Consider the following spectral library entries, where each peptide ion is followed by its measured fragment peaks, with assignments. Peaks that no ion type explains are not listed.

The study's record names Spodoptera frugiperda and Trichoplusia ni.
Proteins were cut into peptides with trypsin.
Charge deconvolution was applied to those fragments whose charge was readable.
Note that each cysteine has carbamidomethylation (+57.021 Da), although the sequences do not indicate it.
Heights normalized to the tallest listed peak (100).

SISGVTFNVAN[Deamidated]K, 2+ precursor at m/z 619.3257
129.102 4 y1-H2O
130.086 2 y1-NH3
147.113 5 y1
173.129 100 a2
201.123 28 b2
244.128 4 y2-H2O
262.141 17 y2
288.154 3 b3
327.168 9 b4-H2O
333.178 16 y3
345.178 9 b4
363.168 2 int TFN
432.247 4 y4
462.232 3 int VTFN
546.292 12 y5
693.363 13 y6
794.404 47 y7
893.463 4 y8
950.497 17 y9
1037.528 77 y10
Conf.: 0.99

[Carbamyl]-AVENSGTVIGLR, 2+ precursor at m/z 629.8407
143.118 12 int IG-CO
171.113 11 int IG
175.119 14 y1
186.124 6 a2
201.123 7 int TV
202.081 3 int NS
214.119 33 b2
226.081 5 int EN-H2O
229.118 12 int VE
244.091 4 int EN
288.203 21 y2
328.200 3 y3-NH3
343.161 15 b3
345.225 34 y3
392.738 1 y8-H2O 2+
441.278 1 y4-NH3
449.761 3 y9-H2O 2+
458.309 24 y4
557.377 19 y5
658.425 13 y6
684.300 1 b7-H2O
697.435 3 y7-H2O
715.447 51 y7
783.359 1 b8-H2O
784.469 4 y8-H2O
802.477 58 y8
898.509 7 y9-H2O
899.498 26 y9-NH3
916.523 100 y9
1027.552 13 y10-H2O
1028.538 33 y10-NH3
1045.566 75 y10
1144.626 12 y11
Conf.: 0.90

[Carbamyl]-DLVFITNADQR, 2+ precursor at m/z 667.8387
120.081 2 F immonium
159.040 1 b1
175.119 3 y1
215.139 1 int IT
219.149 2 int VF-CO
233.165 3 int FI-CO
244.130 5 a2
247.145 2 int VF
261.159 2 int FI
272.124 57 b2
286.151 2 y2-NH3
303.178 25 y2
343.198 5 a3
371.193 40 b3
418.206 3 y3
489.243 3 y4
518.262 9 b4
586.262 1 y5-NH3
603.285 12 y5
687.307 2 y6-NH3
704.333 45 y6
800.392 2 y7-NH3
817.417 44 y7
946.476 2 y8-H2O
947.462 6 y8-NH3
964.486 100 y8
1063.554 10 y9
Conf.: 0.90